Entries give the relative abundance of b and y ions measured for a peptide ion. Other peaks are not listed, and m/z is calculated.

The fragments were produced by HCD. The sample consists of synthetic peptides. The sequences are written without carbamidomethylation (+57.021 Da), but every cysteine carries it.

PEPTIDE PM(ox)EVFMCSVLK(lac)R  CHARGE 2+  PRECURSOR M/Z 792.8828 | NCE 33
* 175.119 77 y1
* 245.095 100 b2
* 374.138 91 b3
* 375.235 17 y2
* 473.206 44 b4
* 488.319 19 y3
* 587.388 11 y4
* 620.275 5 b5
* 674.420 28 y5
* 744.356 5 y11++

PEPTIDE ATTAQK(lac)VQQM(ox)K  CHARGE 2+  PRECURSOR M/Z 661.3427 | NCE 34
* 147.113 84 y1
* 173.092 75 b2
* 294.148 65 y2
* 422.207 42 y3
* 550.265 74 y4
* 649.334 100 y5
* 849.450 79 y6
* 977.508 62 y7
* 1048.546 62 y8
* 1149.593 39 y9

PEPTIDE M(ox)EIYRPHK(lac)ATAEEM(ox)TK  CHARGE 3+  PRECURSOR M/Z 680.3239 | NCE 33
* 147.113 62 y1
* 248.160 34 y2
* 277.085 76 b2
* 390.169 57 b3
* 395.196 17 y3
* 524.238 14 y4
* 572.284 57 b8++
* 607.803 47 b9++
* 665.819 19 y11++
* 709.334 22 b5
* 724.318 34 y6
* 743.870 28 y12++
* 758.367 21 b12++
* 822.888 15 b13++
* 825.401 100 y13++
* 881.943 91 y14++
* 896.403 60 y8
* 896.406 60 b14++
* 943.445 40 b7
* 946.465 43 y15++
* 1096.519 19 y9
* 1214.599 12 b9

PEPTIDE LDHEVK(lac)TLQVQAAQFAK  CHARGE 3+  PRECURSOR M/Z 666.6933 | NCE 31
* 147.113 100 y1
* 183.113 2 y3++
* 218.150 71 y2
* 229.118 55 b2
* 247.142 7 y4++
* 365.218 6 y3
* 366.177 8 b3
* 382.208 4 y7++
* 397.706 21 b6++
* 431.743 6 y8++
* 448.230 60 b7++
* 493.277 9 y4
* 495.220 46 b4
* 495.772 4 y9++
* 564.314 73 y5
* 618.335 6 b10++
* 635.351 36 y6
* 682.364 9 b11++
* 717.883 4 b12++
* 763.410 80 y7
* 794.404 43 b6
* 817.431 17 b14++
* 862.478 70 y8
* 895.452 25 b7
* 990.537 50 y9
* 1008.536 24 b8
* 1103.621 9 y10
* 1136.595 15 b9
* 1204.668 4 y11
* 1235.663 6 b10

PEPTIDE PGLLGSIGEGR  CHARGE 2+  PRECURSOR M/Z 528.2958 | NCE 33
* 155.081 64 b2
* 175.119 6 y1
* 232.140 11 y2
* 268.166 64 b3
* 361.183 1 y3
* 381.250 6 b4
* 394.717 1 y8++
* 418.204 11 y4
* 438.271 2 b5
* 451.259 1 y9++
* 525.303 2 b6
* 531.289 9 y5
* 618.321 16 y6
* 675.342 100 y7
* 788.426 55 y8
* 824.451 1 b9
* 901.510 15 y9
* 958.532 40 y10

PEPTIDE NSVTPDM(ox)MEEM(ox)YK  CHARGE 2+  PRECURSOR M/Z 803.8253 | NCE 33
* 147.113 40 y1
* 202.082 81 b2
* 301.151 89 b3
* 310.176 14 y2
* 402.198 30 b4
* 457.212 28 y3
* 586.254 22 y4
* 603.230 60 y9++
* 653.754 18 y10++
* 715.297 18 y5
* 846.337 14 y6
* 993.373 18 y7
* 1108.400 17 y8
* 1205.452 100 y9
* 1306.500 32 y10

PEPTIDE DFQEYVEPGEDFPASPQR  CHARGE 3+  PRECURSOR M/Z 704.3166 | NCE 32
* 175.119 18 y1
* 263.103 8 b2
* 303.178 2 y2
* 328.180 25 y6++
* 391.161 11 b3
* 400.230 18 y3
* 401.714 3 y7++
* 487.262 18 y4
* 520.204 12 b4
* 552.259 1 y10++
* 558.299 17 y5
* 600.786 15 y11++
* 655.352 100 y6
* 665.307 1 y12++
* 683.267 10 b5
* 782.336 16 b6
* 802.421 21 y7
* 911.378 1 b7
* 917.448 12 y8
* 1046.490 1 y9
* 1103.512 5 y10
* 1200.564 8 y11
* 1329.607 1 y12
* 1456.590 1 b12

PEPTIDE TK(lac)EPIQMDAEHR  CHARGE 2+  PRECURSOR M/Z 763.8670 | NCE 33
* 175.119 100 y1
* 302.171 50 b2
* 312.178 50 y2
* 385.208 11 b6++
* 431.214 28 b3
* 512.258 11 y4
* 627.284 15 y5
* 886.384 21 y7
* 1096.520 54 y9

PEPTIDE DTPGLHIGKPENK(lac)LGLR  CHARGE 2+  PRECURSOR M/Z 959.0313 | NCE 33
* 175.119 12 y1
* 217.082 3 b2
* 345.224 4 y3
* 371.156 12 b4
* 458.309 4 y4
* 484.240 5 b5
* 621.299 29 b6
* 717.415 21 y12++
* 734.383 13 b7
* 772.468 8 y6
* 773.957 3 y13++
* 850.994 50 y15++
* 901.510 21 y7
* 901.518 21 y16++
* 919.500 4 b9
* 998.563 75 y8
* 1126.658 13 y9
* 1183.679 100 y10
* 1296.763 43 y11
* 1433.822 23 y12
* 1603.928 4 y14

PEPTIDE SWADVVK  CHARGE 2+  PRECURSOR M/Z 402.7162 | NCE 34
* 147.113 52 y1
* 246.181 55 y2
* 274.119 33 b2
* 345.250 31 y3
* 460.277 20 y4
* 531.314 100 y5